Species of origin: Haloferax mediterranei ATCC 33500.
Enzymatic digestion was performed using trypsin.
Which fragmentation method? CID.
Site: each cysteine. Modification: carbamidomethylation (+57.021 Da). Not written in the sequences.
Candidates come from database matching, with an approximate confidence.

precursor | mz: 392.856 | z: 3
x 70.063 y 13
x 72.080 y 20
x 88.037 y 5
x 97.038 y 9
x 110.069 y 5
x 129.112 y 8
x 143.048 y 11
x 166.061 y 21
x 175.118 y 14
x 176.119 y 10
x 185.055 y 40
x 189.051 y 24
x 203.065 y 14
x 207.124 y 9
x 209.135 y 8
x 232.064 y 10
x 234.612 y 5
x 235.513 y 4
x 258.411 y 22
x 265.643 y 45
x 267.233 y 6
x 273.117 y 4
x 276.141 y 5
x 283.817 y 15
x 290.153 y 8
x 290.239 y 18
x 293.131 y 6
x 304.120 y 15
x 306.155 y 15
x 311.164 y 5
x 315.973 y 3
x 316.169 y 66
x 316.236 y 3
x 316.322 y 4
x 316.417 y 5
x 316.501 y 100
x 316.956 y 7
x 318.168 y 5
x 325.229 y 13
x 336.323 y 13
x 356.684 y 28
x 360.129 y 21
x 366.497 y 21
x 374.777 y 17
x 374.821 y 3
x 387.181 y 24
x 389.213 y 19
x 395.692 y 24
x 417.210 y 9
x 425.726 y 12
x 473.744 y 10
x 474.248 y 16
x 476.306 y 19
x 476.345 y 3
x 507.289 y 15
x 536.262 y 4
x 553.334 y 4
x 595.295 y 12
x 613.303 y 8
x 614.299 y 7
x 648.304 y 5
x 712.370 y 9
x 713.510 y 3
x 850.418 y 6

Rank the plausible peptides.
DDPHVSHVDR
Conf.: probable, 90%

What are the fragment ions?
mz,ion
70.063,P immonium
72.080,V immonium
110.069,H immonium
129.112,R immonium
175.118,y1
203.065,a2
273.117,y2-NH3
283.817,y7³⁺
356.684,y6²⁺
389.213,y3
473.744,y8²⁺
595.295,y5-H2O
613.303,y5
712.370,y6